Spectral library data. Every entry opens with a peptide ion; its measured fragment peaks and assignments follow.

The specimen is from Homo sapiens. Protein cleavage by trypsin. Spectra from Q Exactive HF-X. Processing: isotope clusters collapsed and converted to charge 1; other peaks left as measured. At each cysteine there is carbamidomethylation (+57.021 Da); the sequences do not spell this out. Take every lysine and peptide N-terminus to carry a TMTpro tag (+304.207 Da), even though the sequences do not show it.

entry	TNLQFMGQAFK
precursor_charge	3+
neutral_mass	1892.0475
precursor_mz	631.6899
m/z,RA,Ion
110.072,119,
120.081,805,F immonium
136.076,111,
155.082,18,
155.162,22,
156.166,38,
157.163,22,
159.092,18,
169.061,45,
172.108,19,int QA-CO
175.119,56,
183.113,22,
186.088,100,int GQ
189.070,37,int MG
200.103,21,int QA
203.118,47,
206.096,26,
212.103,20,
230.171,105,
232.177,22,
233.180,47,
240.098,19,
242.150,31,int LQ
251.122,107,int FM-CO
257.124,70,int GQA
279.116,68,int FM
300.200,20,
300.442,29,
305.214,146,whole tag
317.128,54,int MGQ
323.225,98,
336.138,21,int FMG
359.172,17,
388.289,44,
390.241,19,
406.263,84,b1
418.299,26,
451.321,647,y1
492.310,22,a2
502.295,21,b2-H2O
508.341,18,
519.304,17,
520.306,627,b2
564.404,54,
588.369,50,
598.389,541,y2
605.395,116,a3
633.390,567,b3
650.417,116,
669.427,282,y3
733.454,96,a4
744.421,50,b4-NH3
761.449,999,b4
797.482,17,y4
837.480,17,y5-NH3
854.508,127,y5
880.521,27,a5
881.525,34,
891.494,42,b5-NH3
908.517,268,b5
938.497,29,
1040.559,48,
1097.581,19,
1295.679,23,b9
Chance of being right: 99%

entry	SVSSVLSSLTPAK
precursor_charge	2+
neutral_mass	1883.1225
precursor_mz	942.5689
m/z,RA,Ion
110.072,119,
120.081,76,
136.076,54,
169.134,39,
173.150,33,
175.119,81,
179.170,36,
230.170,276,
232.177,42,
233.180,100,
248.194,29,
270.145,33,int TPA
300.449,35,
305.214,250,whole tag
323.225,173,
326.217,34,
348.257,35,
364.252,37,a1
392.247,269,b1
404.283,45,
418.299,62,
451.321,547,y1
452.214,66,
458.272,39,
463.320,52,a2
480.209,51,
491.315,157,b2
522.358,61,y2
578.349,152,b3
619.411,999,y3
637.384,38,a4
647.370,115,b4-H2O
665.380,265,b4
720.459,246,y4
736.454,103,a5
746.438,135,b5-H2O
748.490,115,
764.449,375,b5
775.570,75,
833.541,58,y5
877.533,385,b6
920.577,121,y6
934.061,45,prec-NH3^2
964.566,86,b7
965.570,99,b7 M+1
1007.606,99,y7
1015.575,43,
1023.604,30,a8
1033.587,192,b8-H2O
1051.599,84,b8
1105.587,38,
1120.691,91,y8
1146.672,160,b9-H2O
1164.681,89,b9
1221.708,49,
1237.738,39,a10
1247.719,74,b10-H2O
1260.701,41,
1265.730,160,b10
1723.003,86,
1724.997,138,
1728.011,148,
1731.005,42,
1885.135,272,
Chance of being right: 99%

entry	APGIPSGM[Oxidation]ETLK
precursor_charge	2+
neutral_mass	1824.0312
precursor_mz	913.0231
m/z,RA,Ion
110.072,53,
155.082,74,
175.119,54,
179.170,26,
209.638,28,
230.171,214,
232.177,40,
233.180,69,
268.166,40,int PGI
276.216,52,
304.230,40,
305.215,288,whole tag
323.225,64,
325.151,26,
348.257,264,a1
376.252,999,b1
376.288,115,
388.252,26,
388.288,64,
404.284,299,
451.321,515,y1
530.327,288,b3
552.356,54,
564.405,173,y2
615.416,309,a4
643.412,407,b4
665.453,131,y3
667.383,41,
668.326,26,
668.385,76,
689.344,59,
753.343,37,
792.503,32,
794.496,72,y4
814.491,65,
929.561,36,
935.556,40,
959.507,41,
964.521,38,
999.560,37,
1016.594,73,
1022.588,34,
1045.512,43,
1101.633,48,
1109.511,37,
1119.643,591,
1129.676,35,
1183.639,266,
1225.660,40,
1230.679,72,
1257.736,47,
1305.594,26,
1370.823,28,
1386.802,313,
1450.799,45,
1451.801,73,
1601.913,92,
1606.927,176,
1669.913,37,
1677.010,34,
1763.049,194,
1987.072,28,
2514.273,94,
2520.287,40,
Chance of being right: 99%

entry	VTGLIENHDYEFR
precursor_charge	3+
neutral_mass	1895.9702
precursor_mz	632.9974
m/z,RA,Ion
110.072,643,H immonium
112.088,44,R-NH3 immonium
116.071,43,
120.081,100,F immonium
136.076,76,Y immonium
158.093,122,y1-NH3
175.120,322,y1
190.098,64,
218.057,38,
230.171,39,
235.083,69,
244.164,54,
251.103,44,int DY-CO
252.110,79,int NH
253.094,117,int HD
272.161,46,int TGL
279.099,39,int DY
305.162,138,y2-NH3
305.215,62,whole tag
322.188,674,y2
333.084,50,
350.111,37,
367.137,58,int NHD
376.289,105,a1
404.284,300,b1
418.300,59,
451.232,71,y3
478.169,48,
479.154,40,
496.180,37,int ENHD
505.332,122,b2
544.343,114,b3-H2O
545.201,43,int HDYE
555.360,112,
562.354,885,b3
614.295,683,y4
647.444,319,a4
659.244,63,
675.439,999,b4
712.296,44,y5-NH3
718.365,49,
718.423,42,
729.323,506,y5
760.529,35,a5
788.523,216,b5
866.382,411,y6
917.566,126,b6
928.361,64,
946.372,157,
963.398,131,y7-NH3
980.425,337,y7
1031.609,84,b7
1074.429,57,
1091.458,68,y8-H2O
1092.444,168,y8-NH3
1109.469,355,y8
1205.526,69,y9-NH3
1222.553,166,y9
1265.671,113,
1283.696,106,b9
1392.659,70,y11
1476.682,62,y12-NH3
1493.707,157,y12
1879.960,38,
Chance of being right: 99%

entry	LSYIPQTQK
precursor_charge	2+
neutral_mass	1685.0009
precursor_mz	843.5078
m/z,RA,Ion
110.072,53,
136.076,31,Y immonium
173.150,26,
175.119,64,
179.170,25,
226.119,60,int PQ
230.170,255,
232.177,56,
233.180,76,
288.203,22,
300.448,26,
305.214,264,whole tag
321.209,74,
323.225,67,
327.167,29,int PQT
388.288,80,
390.304,160,a1
418.299,354,b1
420.242,70,
451.320,419,y1
455.225,31,int PQTQ
468.278,26,
477.336,24,a2
487.321,50,b2-H2O
505.331,303,b2
562.351,32,y2-NH3
564.405,46,
579.380,114,y2
581.362,29,
601.332,40,
622.389,31,
640.400,214,a3
650.384,181,b3-H2O
668.395,621,b3
673.368,24,
676.375,63,
680.427,226,y3
693.447,42,
744.404,30,
745.401,62,
748.414,58,
749.374,65,
750.420,57,
751.419,67,
753.484,170,a4
781.479,503,b4
808.485,39,y4
870.502,34,
880.417,62,
887.530,43,y5-H2O
888.515,36,y5-NH3
905.539,999,y5
993.502,40,
1006.597,26,b6
1018.623,51,y6
1122.543,97,
1181.686,24,y7
1266.704,24,
1268.721,60,y8
1461.748,27,
1466.765,24,
1524.856,82,
1529.874,126,
1686.009,131,prec
Chance of being right: 99%